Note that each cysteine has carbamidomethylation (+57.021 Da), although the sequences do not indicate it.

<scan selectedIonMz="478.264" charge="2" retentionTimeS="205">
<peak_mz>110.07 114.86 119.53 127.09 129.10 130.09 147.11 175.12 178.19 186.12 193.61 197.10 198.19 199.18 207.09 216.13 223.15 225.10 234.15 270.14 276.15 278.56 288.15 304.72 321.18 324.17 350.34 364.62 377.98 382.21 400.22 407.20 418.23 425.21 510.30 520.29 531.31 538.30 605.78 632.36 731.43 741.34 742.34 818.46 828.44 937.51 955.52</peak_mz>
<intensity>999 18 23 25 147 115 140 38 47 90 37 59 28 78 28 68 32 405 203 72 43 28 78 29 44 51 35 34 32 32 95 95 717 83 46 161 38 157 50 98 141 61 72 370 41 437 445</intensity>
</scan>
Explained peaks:
| m/z | ion |
|---|---|
| 110.07 | imm(H) |
| 129.10 | y(1)-H2O |
| 130.09 | y(1)-NH3 |
| 147.11 | y(1) |
| 197.10 | a(2) |
| 207.09 | b(2)-H2O |
| 216.13 | y(2)-H2O |
| 225.10 | b(2) |
| 234.15 | y(2) |
| 321.18 | y(3) |
| 324.17 | b(3) |
| 400.22 | y(4)-H2O |
| 407.20 | b(4)-H2O |
| 418.23 | y(4) |
| 425.21 | b(4) |
| 510.30 | a(5) |
| 520.29 | b(5)-H2O |
| 531.31 | y(5) |
| 538.30 | b(5) |
| 632.36 | y(6) |
| 731.43 | y(7) |
| 818.46 | y(8) |
| 955.52 | precursor |
Candidate: HSVTLPSSK
Confidence: 99%
Modifications: none; Calculated monoisotopic mass: 954.5134 Da; Backbone bonds with an ion: 8 of 8

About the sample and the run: enzyme=trypsin. Spectrometer: Orbitrap Fusion Lumos.